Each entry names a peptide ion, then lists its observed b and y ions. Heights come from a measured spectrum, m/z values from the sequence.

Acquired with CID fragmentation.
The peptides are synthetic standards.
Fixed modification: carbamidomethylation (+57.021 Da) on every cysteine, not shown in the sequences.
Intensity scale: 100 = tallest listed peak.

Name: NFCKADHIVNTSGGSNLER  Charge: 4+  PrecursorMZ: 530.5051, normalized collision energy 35
> m=175.119 i=8 y1
> m=209.126 i=3 y3++
> m=262.119 i=2 b2
> m=266.148 i=5 y4++
> m=275.626 i=1 b4++
> m=304.162 i=28 y2
> m=309.664 i=6 y5++
> m=311.144 i=1 b5++
> m=329.489 i=14 b8+++
> m=338.175 i=19 y6++
> m=362.511 i=1 b9+++
> m=366.685 i=50 y7++
> m=368.658 i=1 b6++
> m=400.526 i=2 b10+++
> m=410.201 i=9 y8++
> m=417.246 i=30 y3
> m=422.149 i=2 b3
> m=434.208 i=16 b11+++
> m=437.187 i=4 b7++
> m=460.725 i=4 y9++
> m=461.904 i=5 y13+++
> m=463.219 i=26 b12+++
> m=482.226 i=3 b13+++
> m=493.729 i=6 b8++
> m=500.246 i=3 y14+++
> m=501.233 i=21 b14+++
> m=517.747 i=49 y10++
> m=543.263 i=5 b9++
> m=566.624 i=1 y16+++
> m=567.281 i=1 y11++
> m=568.258 i=10 b16+++
> m=600.285 i=30 b10++
> m=605.953 i=43 b17+++
> m=618.321 i=14 y5
> m=621.281 i=1 b5
> m=648.967 i=6 b18+++
> m=650.809 i=83 b11++
> m=675.342 i=15 y6
> m=692.352 i=1 y13++
> m=694.325 i=100 b12++
> m=722.836 i=32 b13++
> m=732.363 i=78 y7
> m=736.308 i=2 b6
> m=749.866 i=1 y14++
> m=751.346 i=28 b14++
> m=794.862 i=11 b15++
> m=819.396 i=2 y8
> m=849.432 i=1 y16++
> m=851.884 i=13 b16++
> m=873.367 i=1 b7
> m=908.426 i=1 b17++
> m=920.443 i=1 y9
> m=929.447 i=1 y17++
> m=1002.981 i=1 y18++
> m=1085.520 i=1 b9

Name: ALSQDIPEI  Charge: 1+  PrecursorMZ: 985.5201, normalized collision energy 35
> m=358.197 i=8 y3
> m=400.219 i=2 b4
> m=471.281 i=2 y4
> m=515.246 i=8 b5
> m=586.308 i=1 y5
> m=628.330 i=100 b6
> m=714.367 i=1 y6
> m=725.383 i=1 b7
> m=801.399 i=4 y7
> m=854.425 i=10 b8

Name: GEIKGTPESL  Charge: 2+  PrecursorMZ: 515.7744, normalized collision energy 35
> m=187.071 i=6 b2
> m=219.134 i=28 y2
> m=243.140 i=1 b5++
> m=300.155 i=7 b3
> m=342.190 i=1 b7++
> m=348.177 i=1 y3
> m=366.200 i=1 y7++
> m=406.711 i=3 b8++
> m=422.742 i=5 y8++
> m=428.250 i=17 b4
> m=445.229 i=99 y4
> m=450.227 i=40 b9++
> m=485.272 i=4 b5
> m=487.264 i=1 y9++
> m=546.277 i=4 y5
> m=586.320 i=100 b6
> m=603.298 i=19 y6
> m=683.372 i=2 b7
> m=731.393 i=13 y7
> m=812.415 i=55 b8
> m=844.477 i=16 y8
> m=899.447 i=27 b9

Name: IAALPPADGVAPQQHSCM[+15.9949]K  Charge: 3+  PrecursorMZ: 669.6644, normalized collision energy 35
> m=256.166 i=6 b3
> m=294.148 i=1 y2
> m=369.250 i=7 b4
> m=454.179 i=1 y3
> m=466.302 i=1 b5
> m=467.697 i=1 y7++
> m=516.224 i=1 y8++
> m=541.211 i=1 y4
> m=551.742 i=1 y9++
> m=563.355 i=1 b6
> m=601.276 i=1 y10++
> m=629.787 i=2 y11++
> m=634.392 i=3 b7
> m=687.300 i=1 y12++
> m=722.819 i=1 y13++
> m=749.419 i=1 b8
> m=777.407 i=1 b16++
> m=806.328 i=1 y6
> m=806.441 i=1 b9
> m=819.872 i=100 y15++
> m=857.422 i=1 b17++
> m=876.414 i=6 y16++
> m=905.509 i=1 b10
> m=911.932 i=27 y17++
> m=930.940 i=1 b18++
> m=934.387 i=1 y7
> m=947.451 i=2 y18++
> m=976.546 i=1 b11
> m=1102.477 i=1 y9
> m=1201.545 i=1 y10
> m=1201.658 i=1 b13
> m=1258.567 i=1 y11
> m=1541.683 i=1 y14

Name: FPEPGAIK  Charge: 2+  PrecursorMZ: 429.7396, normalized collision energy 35
> m=147.113 i=2 y1
> m=194.631 i=1 y4++
> m=243.158 i=1 y5++
> m=245.128 i=8 b2
> m=260.197 i=3 y2
> m=307.679 i=1 y6++
> m=331.234 i=1 y3
> m=356.205 i=100 y7++
> m=374.171 i=8 b3
> m=388.255 i=1 y4
> m=471.224 i=1 b4
> m=485.308 i=24 y5
> m=528.245 i=1 b5
> m=599.282 i=1 b6
> m=614.351 i=25 y6
> m=711.404 i=18 y7
> m=712.366 i=11 b7

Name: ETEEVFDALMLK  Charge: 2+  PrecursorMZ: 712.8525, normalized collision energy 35
> m=231.098 i=1 b2
> m=260.197 i=5 y2
> m=360.140 i=1 b3
> m=391.237 i=14 y3
> m=419.231 i=1 y7++
> m=468.765 i=1 y8++
> m=489.183 i=4 b4
> m=504.321 i=11 y4
> m=533.286 i=1 y9++
> m=575.359 i=8 y5
> m=588.251 i=12 b5
> m=597.807 i=3 y10++
> m=648.331 i=2 y11++
> m=690.385 i=31 y6
> m=735.320 i=3 b6
> m=837.454 i=100 y7
> m=850.346 i=2 b7
> m=921.384 i=3 b8
> m=936.522 i=28 y8
> m=1034.468 i=8 b9
> m=1065.565 i=11 y9
> m=1165.508 i=5 b10
> m=1194.608 i=6 y10
> m=1278.592 i=5 b11
> m=1295.655 i=1 y11

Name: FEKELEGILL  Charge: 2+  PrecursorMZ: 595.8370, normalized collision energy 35
> m=245.186 i=38 y2
> m=277.118 i=7 b2
> m=324.174 i=1 b5++
> m=358.270 i=1 y3
> m=405.213 i=6 b3
> m=415.292 i=7 y4
> m=417.206 i=1 b7++
> m=457.781 i=1 y8++
> m=473.748 i=22 b8++
> m=530.290 i=96 b9++
> m=534.256 i=2 b4
> m=544.334 i=8 y5
> m=647.340 i=10 b5
> m=657.418 i=2 y6
> m=776.383 i=22 b6
> m=786.461 i=4 y7
> m=833.404 i=4 b7
> m=914.556 i=16 y8
> m=946.488 i=100 b8
> m=1043.598 i=1 y9
> m=1059.572 i=11 b9